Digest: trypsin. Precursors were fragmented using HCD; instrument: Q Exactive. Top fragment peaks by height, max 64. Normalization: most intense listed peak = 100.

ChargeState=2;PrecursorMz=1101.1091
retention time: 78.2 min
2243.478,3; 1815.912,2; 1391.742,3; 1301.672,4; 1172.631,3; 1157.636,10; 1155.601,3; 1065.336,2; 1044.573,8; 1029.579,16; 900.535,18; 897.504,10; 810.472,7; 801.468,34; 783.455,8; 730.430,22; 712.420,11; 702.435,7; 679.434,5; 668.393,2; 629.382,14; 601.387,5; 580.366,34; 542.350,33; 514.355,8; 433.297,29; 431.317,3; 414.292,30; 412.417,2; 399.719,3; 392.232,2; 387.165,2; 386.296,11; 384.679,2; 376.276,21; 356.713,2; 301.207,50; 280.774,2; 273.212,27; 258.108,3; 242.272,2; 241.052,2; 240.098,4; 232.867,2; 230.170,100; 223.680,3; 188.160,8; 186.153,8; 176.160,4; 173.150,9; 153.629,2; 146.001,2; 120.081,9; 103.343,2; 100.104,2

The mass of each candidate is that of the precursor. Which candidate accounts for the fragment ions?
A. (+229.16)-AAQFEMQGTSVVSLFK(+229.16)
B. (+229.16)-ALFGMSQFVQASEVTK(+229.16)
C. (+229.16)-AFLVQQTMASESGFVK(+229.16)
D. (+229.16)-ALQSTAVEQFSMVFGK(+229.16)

Best fit: D
How many b and y ions does each candidate match? 2 for A, 3 for B, 3 for C and 19 for D.

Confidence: confident, 99%
Peak labels: 120.08 = immonium F, 230.17 = cleaved tag, 240.10 = internal EQ-H2O, 258.11 = internal EQ, 273.21 = a1, 301.21 = b1, 376.28 = y1, 386.30 = a2, 414.29 = b2, 433.30 = y2, 514.36 = a3, 542.35 = b3, 580.37 = y3, 601.39 = a4, 629.38 = b4, 679.43 = y4, 702.44 = a5, 712.42 = b5-H2O, 730.43 = b5, 783.46 = b6-H2O, 801.47 = b6, 810.47 = y5, 897.50 = y6, 900.54 = b7, 1029.58 = b8, 1044.57 = y7, 1155.60 = y8-NH3, 1157.64 = b9, 1172.63 = y8, 1301.67 = y9, 1391.74 = b11